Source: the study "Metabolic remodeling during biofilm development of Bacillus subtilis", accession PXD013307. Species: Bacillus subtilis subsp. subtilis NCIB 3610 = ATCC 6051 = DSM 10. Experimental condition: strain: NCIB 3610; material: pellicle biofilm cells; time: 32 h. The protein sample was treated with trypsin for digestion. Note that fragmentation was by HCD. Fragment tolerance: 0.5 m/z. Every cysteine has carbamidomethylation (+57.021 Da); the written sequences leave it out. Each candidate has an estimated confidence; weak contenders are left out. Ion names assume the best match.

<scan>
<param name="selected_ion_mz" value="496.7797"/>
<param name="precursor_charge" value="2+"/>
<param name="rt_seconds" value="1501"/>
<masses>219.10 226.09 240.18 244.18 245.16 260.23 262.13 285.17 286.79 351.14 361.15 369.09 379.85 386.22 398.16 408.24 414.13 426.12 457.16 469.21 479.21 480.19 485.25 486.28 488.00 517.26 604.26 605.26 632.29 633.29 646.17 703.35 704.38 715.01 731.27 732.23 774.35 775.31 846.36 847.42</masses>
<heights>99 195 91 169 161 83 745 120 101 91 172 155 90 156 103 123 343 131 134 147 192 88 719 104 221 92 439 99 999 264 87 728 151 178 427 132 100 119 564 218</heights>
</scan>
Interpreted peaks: y(2) +DK = 262.13, y(3) +V = 361.15, b(4) = 414.13, b(5) +A = 485.25, b(6) +F = 632.29, b(7) +V = 731.27, b(8) +D = 846.36, a(4) = 386.22, p-H2O²⁺ = 488.00, b(5) 13C = 486.28, b(6) 13C = 633.29, b(7) 13C = 732.23, b(8) 13C = 847.42
Suggested sequence: RGSIAFVDK
Posterior probability: 0.99
Alternative assignments: none
Explained intensity: 54%; Source protein: Minor extracellular protease Vpr (vpr, P29141); Residues: 409-417; Neutral mass: 991.545 Da